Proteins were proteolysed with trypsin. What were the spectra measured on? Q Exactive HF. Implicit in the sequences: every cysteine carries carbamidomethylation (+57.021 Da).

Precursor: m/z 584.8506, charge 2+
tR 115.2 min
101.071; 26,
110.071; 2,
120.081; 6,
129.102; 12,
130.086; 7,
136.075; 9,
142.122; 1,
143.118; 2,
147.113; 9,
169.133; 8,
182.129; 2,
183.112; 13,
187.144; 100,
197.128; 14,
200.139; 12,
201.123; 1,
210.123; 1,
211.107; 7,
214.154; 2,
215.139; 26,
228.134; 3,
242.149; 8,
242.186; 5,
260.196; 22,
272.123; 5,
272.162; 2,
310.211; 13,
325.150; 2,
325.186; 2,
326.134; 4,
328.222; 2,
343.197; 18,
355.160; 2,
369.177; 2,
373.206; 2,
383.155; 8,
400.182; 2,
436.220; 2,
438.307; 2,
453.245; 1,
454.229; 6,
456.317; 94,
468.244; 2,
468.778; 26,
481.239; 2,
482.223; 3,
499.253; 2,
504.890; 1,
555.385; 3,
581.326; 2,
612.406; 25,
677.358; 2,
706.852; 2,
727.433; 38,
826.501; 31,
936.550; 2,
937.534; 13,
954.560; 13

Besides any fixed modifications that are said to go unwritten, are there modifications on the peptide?
Yes, namely deamidation on N5.

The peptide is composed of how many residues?
Number of residues: 11.

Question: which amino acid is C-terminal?
Lysine (K)

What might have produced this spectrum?
TLQVN[Deamidated]GVPVLK
Reliability: 0.99

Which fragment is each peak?
147.113	y1 +K
260.196	y2 +L
456.317	y4 +PV
555.385	y5 +V
612.406	y6 +G
727.433	y7 +N[Deamidated]
826.501	y8 +V
954.560	y9 +Q
215.139	b2 +TL
343.197	b3 +Q
129.102	y1-H2O
130.086	y1-NH3
242.186	y2-H2O
438.307	y4-H2O
937.534	y9-NH3
197.128	b2-H2O
325.186	b3-H2O
187.144	a2
200.139	internal QV-CO
214.154	internal LQ-CO
228.134	internal QV
242.149	internal LQ
272.123	internal VN[Deamidated]G
310.211	internal PVL
369.177	internal N[Deamidated]GVP
400.182	internal QVN[Deamidated]G
101.071	Imm-Q

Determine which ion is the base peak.
m/z 187.144 is assigned as a2, that is, the first 2 residues (TL), charge 1+, minus CO.

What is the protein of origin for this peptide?
General secretory pathway protein D (NAMH_1263, B9L5L8, Nautilia profundicola), residues 388 to 398.

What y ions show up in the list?
y1, y2, y4, y5, y6, y7, y8 and y9.

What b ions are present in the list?
b2 and b3.